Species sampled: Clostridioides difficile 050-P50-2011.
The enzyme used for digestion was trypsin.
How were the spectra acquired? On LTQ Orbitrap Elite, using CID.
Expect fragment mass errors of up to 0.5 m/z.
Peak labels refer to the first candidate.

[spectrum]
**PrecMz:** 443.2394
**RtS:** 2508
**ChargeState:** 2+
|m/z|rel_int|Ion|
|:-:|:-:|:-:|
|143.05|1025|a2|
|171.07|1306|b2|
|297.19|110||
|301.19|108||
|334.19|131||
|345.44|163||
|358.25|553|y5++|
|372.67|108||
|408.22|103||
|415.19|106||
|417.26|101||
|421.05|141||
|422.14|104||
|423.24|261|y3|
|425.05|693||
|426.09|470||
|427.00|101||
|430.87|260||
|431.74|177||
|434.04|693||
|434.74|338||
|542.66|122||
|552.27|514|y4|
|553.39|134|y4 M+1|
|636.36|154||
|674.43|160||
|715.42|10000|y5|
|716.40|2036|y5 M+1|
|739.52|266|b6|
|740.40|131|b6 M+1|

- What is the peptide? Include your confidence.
  #1 AVYEYLK	98%

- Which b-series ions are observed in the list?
  b2 and b6.

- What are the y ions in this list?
  y3, y4 and y5.

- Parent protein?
  Alanine--tRNA ligase (alaS, Q18BE7), residues 704 to 710.